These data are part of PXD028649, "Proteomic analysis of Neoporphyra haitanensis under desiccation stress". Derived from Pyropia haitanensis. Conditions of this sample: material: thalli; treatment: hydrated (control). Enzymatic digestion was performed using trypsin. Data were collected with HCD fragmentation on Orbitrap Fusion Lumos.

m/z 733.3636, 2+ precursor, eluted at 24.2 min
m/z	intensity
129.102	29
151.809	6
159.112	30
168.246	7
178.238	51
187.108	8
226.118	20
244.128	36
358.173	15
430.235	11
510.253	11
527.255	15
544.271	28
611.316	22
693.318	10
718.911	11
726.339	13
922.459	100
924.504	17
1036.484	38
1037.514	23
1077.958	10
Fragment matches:
510.253,y4
611.316,y5 +T
726.339,y6 +D
922.459,y8 +PV
1036.484,y9 +N
187.108,b2 +SV
430.235,b4 +DK
544.271,b5 +N
129.102,y1-H2O
527.255,b5-NH3
159.112,a2
244.128,internal-DK
358.173,internal-DKN
Rank 1: SVDKNPVDTSFEK
P(correct): 0.99
Not ruled out: none
Formula: C63H100N16O24 | Calculated mass: 1464.7096 Da | Explained intensity: 70% | Bonds covered: 6 of 12 | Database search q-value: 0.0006